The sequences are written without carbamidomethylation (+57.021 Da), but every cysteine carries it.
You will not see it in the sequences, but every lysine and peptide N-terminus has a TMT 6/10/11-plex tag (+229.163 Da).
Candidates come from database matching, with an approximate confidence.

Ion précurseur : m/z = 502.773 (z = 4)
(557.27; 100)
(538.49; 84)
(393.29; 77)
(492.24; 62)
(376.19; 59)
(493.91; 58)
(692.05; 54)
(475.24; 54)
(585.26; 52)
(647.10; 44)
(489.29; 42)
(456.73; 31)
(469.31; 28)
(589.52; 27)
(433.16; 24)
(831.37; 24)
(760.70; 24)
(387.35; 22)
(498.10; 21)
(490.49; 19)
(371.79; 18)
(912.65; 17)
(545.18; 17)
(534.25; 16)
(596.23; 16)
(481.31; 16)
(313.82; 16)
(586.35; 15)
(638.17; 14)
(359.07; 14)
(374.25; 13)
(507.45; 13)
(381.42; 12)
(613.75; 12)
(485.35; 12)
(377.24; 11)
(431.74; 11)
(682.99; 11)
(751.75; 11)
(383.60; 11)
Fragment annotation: {"376.19": "y1", "489.29": "y2", "313.82": "y3++", "492.24": "y6++", "589.52": "y8++", "393.29": "y8+++", "647.10": "y9++", "431.74": "y9+++", "475.24": "y10+++", "585.26": "b3", "831.37": "b5", "692.05": "b10++", "507.45": "b11+++", "545.18": "b12+++", "682.99": "b10-H2O++", "557.27": "a3", "377.24": "y1 M+1", "586.35": "b3 M+1"}
Call: LLEMDGHNQDHLK
Est. probability: 0.99
Elemental formula: C81[13C]8H144N22[15N]2O26S | Explained intensity: 58% | Bond coverage: 7 of 12 | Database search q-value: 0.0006

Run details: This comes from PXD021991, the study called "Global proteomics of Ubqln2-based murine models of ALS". Organisms in this study: Homo sapiens and Mus musculus. Conditions of this sample: material: hippocampus; tmt channels: Ubqln2 knockout and wild type littermates mixed; method: TMT10-plex SPS-MS3, Orbitrap Fusion; fraction: 5. The proteins had been digested by trypsin. Fragmentation | CID. Fragment m/z values are accurate only to about 0.5.